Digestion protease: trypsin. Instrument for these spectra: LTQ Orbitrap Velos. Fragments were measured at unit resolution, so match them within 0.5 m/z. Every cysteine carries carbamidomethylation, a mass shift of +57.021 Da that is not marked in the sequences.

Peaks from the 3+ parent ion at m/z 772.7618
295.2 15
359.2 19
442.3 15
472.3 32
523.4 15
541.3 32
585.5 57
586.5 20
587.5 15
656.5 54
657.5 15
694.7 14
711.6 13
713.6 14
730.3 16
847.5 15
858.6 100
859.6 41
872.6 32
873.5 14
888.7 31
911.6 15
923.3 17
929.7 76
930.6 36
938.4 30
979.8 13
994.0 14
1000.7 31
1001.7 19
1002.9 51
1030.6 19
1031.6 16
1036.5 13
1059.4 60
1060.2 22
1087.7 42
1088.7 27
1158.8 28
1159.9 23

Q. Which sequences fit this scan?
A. AKIEVSEDGTKASAATTAILIAR
ID confidence: very strong, 99%

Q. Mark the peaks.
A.
y3 +IAR	359.2
y4 +L	472.3
y5 +I	585.5
y6 +A	656.5
y8 +TT	858.6
y9 +A	929.7
y10 +A	1000.7
y11 +S	1087.7
y18(2+)	888.7
y19(2+) +V	938.4
y20(2+) +E	1002.9
y21(2+) +I	1059.4
b4	442.3
b5 +V	541.3
b8 +SED	872.6
b10 +GT	1030.6
b15(2+)	730.3
b19(2+)	923.3
b20(2+) +L	979.8
b21(2+) +I	1036.5
y9-18	911.6
b5-18	523.4
y14(2+) or b14(2+)	694.7
y12 or b11	1158.8
y5 isotope	586.5
y6 isotope	657.5
y8 isotope	859.6
b8 isotope	873.5
y9 isotope	930.6
y10 isotope	1001.7
y11 isotope	1088.7

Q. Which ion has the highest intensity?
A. At m/z 858.6: y8, corresponding to the last 8 residues (TTAILIAR), charge 1+.

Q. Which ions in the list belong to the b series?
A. b4, b5, b8, b10, b15, b19, b20 and b21.